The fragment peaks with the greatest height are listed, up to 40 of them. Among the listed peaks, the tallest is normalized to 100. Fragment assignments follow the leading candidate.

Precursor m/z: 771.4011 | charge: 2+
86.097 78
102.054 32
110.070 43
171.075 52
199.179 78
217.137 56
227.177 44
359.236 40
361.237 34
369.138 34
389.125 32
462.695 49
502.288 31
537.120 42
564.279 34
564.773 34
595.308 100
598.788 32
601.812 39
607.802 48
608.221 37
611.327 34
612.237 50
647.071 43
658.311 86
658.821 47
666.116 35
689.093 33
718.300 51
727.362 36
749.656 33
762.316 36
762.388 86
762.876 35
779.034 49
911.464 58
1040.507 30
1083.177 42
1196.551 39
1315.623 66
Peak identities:
86.097 → immonium L/I
102.054 → immonium E
110.070 → immonium H
199.179 → a2
227.177 → b2
359.236 → y3
502.288 → b5
564.279 → y11(2+)
598.788 → y12-H2O(2+)
607.802 → y12(2+)
611.327 → y5
658.311 → y13(2+)
727.362 → b8-H2O
762.388 → parent-H2O(2+)
762.876 → parent-NH3(2+)
911.464 → y9
1040.507 → y10
1196.551 → y12-H2O
1315.623 → y13
Match: IITSSEGGVSHDAIR
Estimated confidence: firm, 99%
Close rivals: none
Theoretical neutral mass: 1540.7845 Da | Precursor mass error: +2.0 ppm | Explained intensity: 50% | From protein: Gas vesicle protein F (gvpF, Q02231) | Position in protein: 118-132 | Order taken from the database: G7-S10, H11-D12, A13-R15

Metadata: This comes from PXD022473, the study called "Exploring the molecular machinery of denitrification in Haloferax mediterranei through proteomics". The sample originates from Haloferax mediterranei ATCC 33500. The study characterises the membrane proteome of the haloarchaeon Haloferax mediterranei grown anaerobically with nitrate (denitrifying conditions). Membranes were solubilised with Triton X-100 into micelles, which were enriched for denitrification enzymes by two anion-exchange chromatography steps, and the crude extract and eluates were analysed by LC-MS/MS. Conditions of this sample: strain: R-4 (ATCC 33500); material: membrane fraction (detergent micelles); genotype: wild type; treatment: anaerobic with 50 mM nitrate (denitrifying); time: 6 days anaerobic incubation; medium: 20% salt water with 0.5% yeast extract; extract: Triton X-100 solubilised membrane proteins; method: reversed-phase peptide LC, positive ESI QTOF, Auto MS/MS. Peptides were produced with trypsin as the protease. Fragmentation by CID.